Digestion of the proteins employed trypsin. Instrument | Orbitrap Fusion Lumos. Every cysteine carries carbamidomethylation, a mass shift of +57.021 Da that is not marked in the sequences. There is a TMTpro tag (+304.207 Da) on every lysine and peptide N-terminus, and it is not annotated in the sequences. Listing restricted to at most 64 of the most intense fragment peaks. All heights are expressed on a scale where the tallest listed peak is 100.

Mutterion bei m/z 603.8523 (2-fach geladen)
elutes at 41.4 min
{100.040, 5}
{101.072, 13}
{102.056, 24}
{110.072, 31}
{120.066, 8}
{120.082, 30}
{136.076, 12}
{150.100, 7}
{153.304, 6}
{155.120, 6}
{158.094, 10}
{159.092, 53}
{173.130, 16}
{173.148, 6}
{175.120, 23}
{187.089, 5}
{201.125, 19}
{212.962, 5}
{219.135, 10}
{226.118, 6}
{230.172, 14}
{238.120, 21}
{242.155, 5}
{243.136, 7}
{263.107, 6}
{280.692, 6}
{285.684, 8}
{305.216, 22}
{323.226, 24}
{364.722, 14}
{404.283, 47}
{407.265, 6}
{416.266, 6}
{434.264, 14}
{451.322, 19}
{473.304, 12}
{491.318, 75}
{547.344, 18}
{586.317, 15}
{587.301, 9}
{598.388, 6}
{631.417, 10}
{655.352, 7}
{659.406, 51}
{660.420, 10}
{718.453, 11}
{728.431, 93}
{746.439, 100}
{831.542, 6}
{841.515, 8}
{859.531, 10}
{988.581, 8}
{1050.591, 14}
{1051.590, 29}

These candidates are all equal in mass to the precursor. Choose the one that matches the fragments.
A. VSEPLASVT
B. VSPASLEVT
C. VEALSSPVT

Answer: B, VSPASLEVT.

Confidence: almost certain, 99%
Interpreted peaks:
102.056 y1-H2O
120.066 y1
201.125 y2-H2O
219.135 y2
243.136 internal LE
305.216 cleaved tag
404.283 b1
473.304 b2-H2O
491.318 b2
631.417 a4
659.406 b4
728.431 b5-H2O
746.439 b5
841.515 b6-H2O
859.531 b6
988.581 b7